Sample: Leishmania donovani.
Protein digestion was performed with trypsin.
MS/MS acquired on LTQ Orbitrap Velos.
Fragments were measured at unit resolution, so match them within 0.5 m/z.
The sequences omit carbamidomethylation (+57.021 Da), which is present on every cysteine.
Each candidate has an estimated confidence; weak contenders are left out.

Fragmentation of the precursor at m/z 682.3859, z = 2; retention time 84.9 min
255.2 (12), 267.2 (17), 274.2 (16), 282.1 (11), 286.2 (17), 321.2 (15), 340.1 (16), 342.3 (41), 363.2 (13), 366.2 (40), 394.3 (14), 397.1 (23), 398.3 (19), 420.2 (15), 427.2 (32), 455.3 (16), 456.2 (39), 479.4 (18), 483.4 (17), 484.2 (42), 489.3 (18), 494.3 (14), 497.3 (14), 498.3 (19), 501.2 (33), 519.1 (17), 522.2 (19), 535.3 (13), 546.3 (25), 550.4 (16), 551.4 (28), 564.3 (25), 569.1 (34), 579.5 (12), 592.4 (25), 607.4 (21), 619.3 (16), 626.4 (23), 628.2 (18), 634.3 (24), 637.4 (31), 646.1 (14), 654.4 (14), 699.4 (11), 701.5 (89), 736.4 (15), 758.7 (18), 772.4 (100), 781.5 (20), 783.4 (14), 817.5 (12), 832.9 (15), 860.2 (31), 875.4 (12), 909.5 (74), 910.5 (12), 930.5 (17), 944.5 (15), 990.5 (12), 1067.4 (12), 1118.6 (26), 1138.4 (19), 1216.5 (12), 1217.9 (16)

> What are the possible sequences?
IIDLHAPTEQVK
Estimated probability: 0.99

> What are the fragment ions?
{"b(3)": 342.3, "b(4)": 455.3, "a(5)": 564.3, "y(10)++": 569.1, "b(5)": 592.4, "y(6)": 701.5, "y(7)": 772.4, "y(8)": 909.5, "y(8) iso1": 910.5, "b(9)": 990.5, "b(10)": 1118.6}

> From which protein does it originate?
Small ribosomal subunit protein uS10 (CGC21_22040, A0A504Y2G2), residues 1060 to 1071; it is shared, with other genes numbering 1.

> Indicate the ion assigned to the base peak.
That peak, m/z 772.4, is y(7): the last 7 residues (APTEQVK), charge 1+.